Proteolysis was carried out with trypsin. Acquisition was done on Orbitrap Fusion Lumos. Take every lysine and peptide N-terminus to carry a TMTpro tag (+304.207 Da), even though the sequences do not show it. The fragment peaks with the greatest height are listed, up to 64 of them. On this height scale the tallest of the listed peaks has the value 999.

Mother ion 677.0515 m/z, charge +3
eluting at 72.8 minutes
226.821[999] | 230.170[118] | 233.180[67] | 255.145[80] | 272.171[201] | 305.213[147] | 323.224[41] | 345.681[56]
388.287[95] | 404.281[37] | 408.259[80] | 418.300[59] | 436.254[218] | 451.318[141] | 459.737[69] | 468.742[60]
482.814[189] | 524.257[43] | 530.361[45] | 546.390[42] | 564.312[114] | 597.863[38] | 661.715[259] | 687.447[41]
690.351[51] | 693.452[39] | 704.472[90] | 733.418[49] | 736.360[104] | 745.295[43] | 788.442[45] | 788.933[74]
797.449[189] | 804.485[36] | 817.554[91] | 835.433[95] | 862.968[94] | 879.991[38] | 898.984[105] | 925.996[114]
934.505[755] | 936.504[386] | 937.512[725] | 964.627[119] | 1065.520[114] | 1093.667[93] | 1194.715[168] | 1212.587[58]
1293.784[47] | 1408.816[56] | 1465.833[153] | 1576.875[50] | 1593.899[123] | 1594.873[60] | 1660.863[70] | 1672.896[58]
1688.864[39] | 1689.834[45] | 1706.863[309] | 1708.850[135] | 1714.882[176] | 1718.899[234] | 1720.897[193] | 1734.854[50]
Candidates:
* MQGS[Formyl]VTEFLKPR	0.90
Monoisotopic mass: 2028.1323 Da
Matched intensity: 32%
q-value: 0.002
Measured neutral mass: 2028.133 Da
Order taken from the database: P11-R12
Peak identities:
226.821[999] (unknown) | 230.170[118] (unknown) | 233.180[67] (unknown) | 255.145[80] (y2-NH3) | 272.171[201] (y2) | 305.213[147] (tag ion) | 323.224[41] (unknown) | 345.681[56] (unknown)
388.287[95] (unknown) | 404.281[37] (unknown) | 408.259[80] (a1) | 418.300[59] (unknown) | 436.254[218] (b1) | 451.318[141] (unknown) | 459.737[69] (unknown) | 468.742[60] (unknown)
482.814[189] (y5++) | 524.257[43] (unknown) | 530.361[45] (unknown) | 546.390[42] (unknown) | 564.312[114] (b2) | 597.863[38] (y7++) | 661.715[259] (unknown) | 687.447[41] (y3-NH3)
690.351[51] (unknown) | 693.452[39] (unknown) | 704.472[90] (y3) | 733.418[49] (y10++) | 736.360[104] (b4) | 745.295[43] (unknown) | 788.442[45] (y11-H2O++) | 788.933[74] (y11-NH3++)
797.449[189] (y11++) | 804.485[36] (unknown) | 817.554[91] (y4) | 835.433[95] (b5) | 862.968[94] (unknown) | 879.991[38] (unknown) | 898.984[105] (unknown) | 925.996[114] (unknown)
934.505[755] (unknown) | 936.504[386] (unknown) | 937.512[725] (unknown) | 964.627[119] (y5) | 1065.520[114] (b7) | 1093.667[93] (y6) | 1194.715[168] (y7) | 1212.587[58] (b8)
1293.784[47] (y8) | 1408.816[56] (y9) | 1465.833[153] (y10) | 1576.875[50] (y11-NH3) | 1593.899[123] (y11) | 1594.873[60] (unknown) | 1660.863[70] (unknown) | 1672.896[58] (unknown)
1688.864[39] (unknown) | 1689.834[45] (unknown) | 1706.863[309] (unknown) | 1708.850[135] (unknown) | 1714.882[176] (unknown) | 1718.899[234] (unknown) | 1720.897[193] (unknown) | 1734.854[50] (unknown)